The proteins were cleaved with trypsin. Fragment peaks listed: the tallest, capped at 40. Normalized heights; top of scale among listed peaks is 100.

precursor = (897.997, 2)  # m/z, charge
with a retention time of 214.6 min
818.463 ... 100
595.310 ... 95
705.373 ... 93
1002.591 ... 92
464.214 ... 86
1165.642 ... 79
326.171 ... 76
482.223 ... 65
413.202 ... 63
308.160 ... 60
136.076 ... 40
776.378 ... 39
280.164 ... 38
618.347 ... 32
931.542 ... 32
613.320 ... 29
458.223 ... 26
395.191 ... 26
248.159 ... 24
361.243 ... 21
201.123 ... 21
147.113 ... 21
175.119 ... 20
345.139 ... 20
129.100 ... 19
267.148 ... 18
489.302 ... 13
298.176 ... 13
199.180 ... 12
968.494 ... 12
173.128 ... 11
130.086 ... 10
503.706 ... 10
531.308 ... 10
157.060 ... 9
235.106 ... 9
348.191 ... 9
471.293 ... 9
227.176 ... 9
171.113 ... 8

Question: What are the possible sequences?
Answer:
1. QTLSSLYAIISEQLTK, probability 0.99

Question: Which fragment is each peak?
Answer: 130.086: y1-NH3+ | 136.076: Y immonium | 147.113: y1+ | 173.128: LS-CO internal | 199.180: II-CO internal | 201.123: LS internal | 227.176: II internal | 235.106: YA internal | 248.159: y2+ | 326.171: b3-NH3+ | 345.139: SEQ internal | 348.191: LYA internal | 361.243: y3+ | 413.202: b4-NH3+ | 458.223: ISEQ internal | 471.293: y4-H2O+ | 489.302: y4+ | 613.320: b6-NH3+ | 618.347: y5+ | 705.373: y6+ | 776.378: b7-NH3+ | 818.463: y7+ | 931.542: y8+ | 1002.591: y9+ | 1165.642: y10+

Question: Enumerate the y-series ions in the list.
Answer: y1, y2, y3, y4, y5, y6, y7, y8, y9 and y10.